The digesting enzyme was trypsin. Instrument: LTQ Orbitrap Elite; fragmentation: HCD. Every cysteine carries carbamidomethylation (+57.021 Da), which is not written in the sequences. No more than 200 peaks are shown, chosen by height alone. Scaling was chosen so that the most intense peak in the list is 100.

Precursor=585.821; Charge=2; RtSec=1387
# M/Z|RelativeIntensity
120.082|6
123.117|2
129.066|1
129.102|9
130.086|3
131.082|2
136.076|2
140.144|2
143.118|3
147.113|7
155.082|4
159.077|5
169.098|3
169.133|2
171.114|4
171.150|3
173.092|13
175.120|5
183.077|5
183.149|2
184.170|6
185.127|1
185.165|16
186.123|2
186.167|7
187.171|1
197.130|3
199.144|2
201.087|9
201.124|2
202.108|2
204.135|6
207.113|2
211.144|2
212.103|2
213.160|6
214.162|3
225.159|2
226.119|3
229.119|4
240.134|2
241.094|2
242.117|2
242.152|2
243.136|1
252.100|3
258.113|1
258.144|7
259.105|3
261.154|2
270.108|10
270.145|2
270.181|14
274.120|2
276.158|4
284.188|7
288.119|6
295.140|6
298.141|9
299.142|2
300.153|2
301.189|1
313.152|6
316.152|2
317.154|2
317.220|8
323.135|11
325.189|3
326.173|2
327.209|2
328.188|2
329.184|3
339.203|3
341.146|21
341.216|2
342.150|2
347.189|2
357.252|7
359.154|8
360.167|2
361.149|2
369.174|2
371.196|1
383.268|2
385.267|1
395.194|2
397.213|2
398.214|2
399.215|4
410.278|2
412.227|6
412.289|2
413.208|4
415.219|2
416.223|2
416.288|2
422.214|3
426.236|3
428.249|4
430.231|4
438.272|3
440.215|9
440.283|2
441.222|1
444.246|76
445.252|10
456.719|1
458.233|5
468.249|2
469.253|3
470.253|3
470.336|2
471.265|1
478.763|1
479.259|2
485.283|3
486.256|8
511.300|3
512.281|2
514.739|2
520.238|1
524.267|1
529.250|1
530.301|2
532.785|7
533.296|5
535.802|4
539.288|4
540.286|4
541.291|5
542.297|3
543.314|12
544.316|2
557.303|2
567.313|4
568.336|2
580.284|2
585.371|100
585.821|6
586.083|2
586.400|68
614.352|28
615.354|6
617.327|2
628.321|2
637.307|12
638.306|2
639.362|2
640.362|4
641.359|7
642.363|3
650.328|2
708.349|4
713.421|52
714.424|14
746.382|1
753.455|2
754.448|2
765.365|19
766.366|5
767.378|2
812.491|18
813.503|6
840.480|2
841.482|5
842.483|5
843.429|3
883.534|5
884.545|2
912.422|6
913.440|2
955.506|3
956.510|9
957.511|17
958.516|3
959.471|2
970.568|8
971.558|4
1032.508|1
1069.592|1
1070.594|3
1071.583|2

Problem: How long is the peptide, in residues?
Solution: The peptide is 12 residues long.

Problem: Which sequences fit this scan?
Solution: EASAVVAVPAEK
Confidence: very strong

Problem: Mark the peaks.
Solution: y1-H2O at 129.10, y1-NH3 at 130.09, int. AS-CO at 131.08, int. AV-CO at 143.12, y1 at 147.11, int. AS at 159.08, int. PA at 169.10, int. VP-CO at 169.13, int. AV at 171.11, int. VV-CO at 171.15, a2 at 173.09, b2-H2O at 183.08, int. VP at 197.13, int. VV at 199.14, b2 at 201.09, y2-H2O at 258.14, b3-H2O at 270.11, int. AVV at 270.18, y2 at 276.16, b3 at 288.12, int. PAE at 298.14, int. PAE+i at 299.14, y3-H2O at 329.18, int. AVPA at 339.20, b4-H2O at 341.15, b4-H2O+i at 342.15, y3 at 347.19, b4 at 359.15, y4-H2O at 426.24, b5-H2O at 440.22, b5-H2O+i at 441.22, y4 at 444.25, y4+i at 445.25, b6-H2O at 539.29, y5 at 543.31, y5+i at 544.32, p²⁺ at 585.82, y6 at 614.35, y6+i at 615.35, y7 at 713.42, y7+i at 714.42, y8 at 812.49, y9 at 883.53, y9+i at 884.55, y10 at 970.57

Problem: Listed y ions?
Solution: y1, y2, y3, y4, y5, y6, y7, y8, y9 and y10.

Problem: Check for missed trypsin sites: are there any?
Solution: There are none.

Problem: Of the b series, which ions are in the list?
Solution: b2, b3 and b4.

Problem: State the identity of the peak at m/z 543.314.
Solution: At m/z 543.314: y5, corresponding to the last 5 residues (VPAEK), charge 1+.